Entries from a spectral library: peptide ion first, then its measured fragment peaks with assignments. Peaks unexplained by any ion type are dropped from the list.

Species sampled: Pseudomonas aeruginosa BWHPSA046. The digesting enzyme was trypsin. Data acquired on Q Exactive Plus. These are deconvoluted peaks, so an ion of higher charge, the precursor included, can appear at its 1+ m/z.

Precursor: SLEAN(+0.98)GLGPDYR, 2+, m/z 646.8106
<mz>102.056</mz><i>26</i> imm. E
<mz>136.076</mz><i>33</i> imm. Y
<mz>173.128</mz><i>100</i> a2
<mz>175.119</mz><i>57</i> y1
<mz>201.123</mz><i>56</i> b2
<mz>244.092</mz><i>17</i> int. AN(+0.98)G
<mz>338.182</mz><i>34</i> y2
<mz>607.287</mz><i>52</i> y5
<mz>892.415</mz><i>47</i> y8
<mz>963.453</mz><i>57</i> y9
<mz>1092.495</mz><i>30</i> y10
Probability: 99%